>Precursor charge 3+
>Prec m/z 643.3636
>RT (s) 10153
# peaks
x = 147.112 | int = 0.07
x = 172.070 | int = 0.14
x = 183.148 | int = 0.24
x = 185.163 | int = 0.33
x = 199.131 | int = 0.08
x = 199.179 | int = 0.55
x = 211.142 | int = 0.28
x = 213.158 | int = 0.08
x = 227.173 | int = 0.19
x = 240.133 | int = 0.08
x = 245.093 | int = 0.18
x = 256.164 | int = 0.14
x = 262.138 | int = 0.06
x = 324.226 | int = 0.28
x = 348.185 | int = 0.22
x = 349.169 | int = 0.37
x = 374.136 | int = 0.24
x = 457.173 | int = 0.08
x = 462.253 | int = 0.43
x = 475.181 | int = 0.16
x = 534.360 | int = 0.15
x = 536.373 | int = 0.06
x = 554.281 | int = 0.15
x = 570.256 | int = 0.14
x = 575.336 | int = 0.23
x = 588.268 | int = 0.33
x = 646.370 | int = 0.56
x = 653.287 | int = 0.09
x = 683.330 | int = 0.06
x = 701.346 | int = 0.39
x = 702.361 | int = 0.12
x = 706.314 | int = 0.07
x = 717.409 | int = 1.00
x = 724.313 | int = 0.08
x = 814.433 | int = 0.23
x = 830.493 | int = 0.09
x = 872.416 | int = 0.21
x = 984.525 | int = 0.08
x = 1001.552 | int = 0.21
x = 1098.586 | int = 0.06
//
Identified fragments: 147.112 (y1 +K) | 262.138 (y2 +D) | 349.169 (y3 +S) | 462.253 (y4 +L) | 575.336 (y5 +I) | 646.370 (y6 +A) | 717.409 (y7 +A) | 830.493 (y8 +I) | 1001.552 (y10 +GN) | 227.173 (b2 +II) | 324.226 (b3 +P) | 701.346 (b6 +M[Oxidation]ET) | 814.433 (b7 +L) | 1098.586 (b10 +IGN) | 199.179 (a2) | 172.070 (GN internal) | 183.148 (IP-CO internal) | 211.142 (IP internal) | 245.093 (PM[Oxidation] internal) | 256.164 (IAA internal) | 374.136 (PM[Oxidation]E internal) | 475.181 (PM[Oxidation]ET internal) | 588.268 (PM[Oxidation]ETL internal)
Best candidate: IIPM[Oxidation]ETLIGNIAAILSDK [99%]
Molecular formula: C86H150N20O27S; Bonds covered: 13 of 17; Protein match: Ubiquitin fusion degradation protein 4 (UFD4, P33202); Residues: 211-228; Stretches of unproven order: M4-T6, G9-N10

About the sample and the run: The biological material was derived from Saccharomyces cerevisiae. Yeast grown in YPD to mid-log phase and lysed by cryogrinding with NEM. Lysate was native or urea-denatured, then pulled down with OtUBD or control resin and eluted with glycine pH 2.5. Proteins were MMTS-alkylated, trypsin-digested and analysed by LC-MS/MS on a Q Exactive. enzyme=trypsin. The data come from Q Exactive.